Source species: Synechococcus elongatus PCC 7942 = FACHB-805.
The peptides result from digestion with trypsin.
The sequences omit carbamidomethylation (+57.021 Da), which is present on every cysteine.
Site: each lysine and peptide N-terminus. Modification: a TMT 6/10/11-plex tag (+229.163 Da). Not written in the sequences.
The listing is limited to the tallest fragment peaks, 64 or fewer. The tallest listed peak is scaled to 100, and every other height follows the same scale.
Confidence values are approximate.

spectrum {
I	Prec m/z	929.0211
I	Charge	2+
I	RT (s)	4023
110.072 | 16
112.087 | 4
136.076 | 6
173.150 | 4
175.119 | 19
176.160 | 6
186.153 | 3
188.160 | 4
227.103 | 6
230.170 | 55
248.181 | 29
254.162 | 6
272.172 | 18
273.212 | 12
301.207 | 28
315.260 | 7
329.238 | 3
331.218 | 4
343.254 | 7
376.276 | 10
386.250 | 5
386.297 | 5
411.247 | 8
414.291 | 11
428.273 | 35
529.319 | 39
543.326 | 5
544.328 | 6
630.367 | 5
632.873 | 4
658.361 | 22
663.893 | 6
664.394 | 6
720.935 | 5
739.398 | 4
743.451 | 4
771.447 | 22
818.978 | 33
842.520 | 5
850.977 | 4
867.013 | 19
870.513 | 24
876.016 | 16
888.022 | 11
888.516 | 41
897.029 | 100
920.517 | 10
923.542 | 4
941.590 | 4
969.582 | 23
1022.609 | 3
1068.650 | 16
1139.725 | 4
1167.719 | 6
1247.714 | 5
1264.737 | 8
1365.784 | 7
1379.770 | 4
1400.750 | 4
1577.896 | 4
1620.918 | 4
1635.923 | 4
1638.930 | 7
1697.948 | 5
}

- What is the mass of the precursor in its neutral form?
  It comes to 1856.028 Da, via (m/z − 1.00728) × 2.

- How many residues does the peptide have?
  It contains 14 residues.

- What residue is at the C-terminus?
  Arginine, R.

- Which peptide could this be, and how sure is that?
  AIDELVVVVM[+15.9949]DRPR
Confidence: near certain, 99%
Also possible: none

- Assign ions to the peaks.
  897.03 p-CH4SO++, 230.17 cleaved tag, 529.32 b3+, 428.27 y3+, 301.21 b1+, 870.51 b6+, 969.58 b7+, 771.45 b5+, 658.36 b4+, 175.12 y1+, 272.17 y2+, 1068.65 b8+, 273.21 a1+, 414.29 b2+, 920.52 p-NH3++, 411.25 y3-NH3+, 1264.74 y11-CH4SO+, 1365.78 b11-CH4SO+, 1167.72 b9+, 254.16 y2-H2O+, 842.52 a6+, 386.30 a2+, 630.37 a4+, 1379.77 y12-CH4SO+, 941.59 a7+, 1139.73 a9+, 743.45 a5+, 923.54 y8-CH4SO+, 112.09 immonium R-NH3, 1022.61 y9-CH4SO+

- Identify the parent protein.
  D-fructose 1,6-bisphosphatase class 2/sedoheptulose 1,7-bisphosphatase (Synpcc7942_0505, Q31QY2), residues 165 to 178.